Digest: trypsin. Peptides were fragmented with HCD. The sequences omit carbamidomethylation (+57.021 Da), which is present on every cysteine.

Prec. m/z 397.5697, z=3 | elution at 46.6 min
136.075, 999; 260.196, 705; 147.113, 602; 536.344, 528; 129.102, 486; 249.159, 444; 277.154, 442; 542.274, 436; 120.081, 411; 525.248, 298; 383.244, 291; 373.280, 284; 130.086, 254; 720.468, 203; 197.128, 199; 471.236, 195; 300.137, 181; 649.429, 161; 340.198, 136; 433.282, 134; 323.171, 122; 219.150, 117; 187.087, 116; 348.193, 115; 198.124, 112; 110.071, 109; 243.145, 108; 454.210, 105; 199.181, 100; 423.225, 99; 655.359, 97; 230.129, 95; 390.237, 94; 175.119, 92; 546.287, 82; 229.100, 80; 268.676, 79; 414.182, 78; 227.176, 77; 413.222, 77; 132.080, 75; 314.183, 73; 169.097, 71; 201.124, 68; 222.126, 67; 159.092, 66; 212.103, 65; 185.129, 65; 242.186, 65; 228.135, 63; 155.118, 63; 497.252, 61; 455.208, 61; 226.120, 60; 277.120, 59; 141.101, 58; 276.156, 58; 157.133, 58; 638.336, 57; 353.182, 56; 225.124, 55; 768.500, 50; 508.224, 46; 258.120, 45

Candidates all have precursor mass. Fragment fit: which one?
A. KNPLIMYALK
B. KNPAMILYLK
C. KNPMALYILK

C.

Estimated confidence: 99%
Peak labels:
y1	147.113
y2	260.196
y3	373.280
y4	536.344
y4^2	268.676
y5	649.429
y6	720.468
b2	243.145
b3	340.198
b4	471.236
b5	542.274
b6	655.359
y1-H2O	129.102
y1-NH3	130.086
y2-H2O	242.186
b2-NH3	226.120
b3-NH3	323.171
b4-NH3	454.210
b5-NH3	525.248
b6-NH3	638.336
AL-CO internal	157.133
AL internal	185.129
IL-CO internal	199.181
NP internal	212.103
IL internal	227.176
PM internal	229.100
LY-CO internal	249.159
LY internal	277.154
PMA internal	300.137
ALY internal	348.193
LYI internal	390.237
PMAL internal	413.222
NPMA internal	414.182
imm. Y	136.075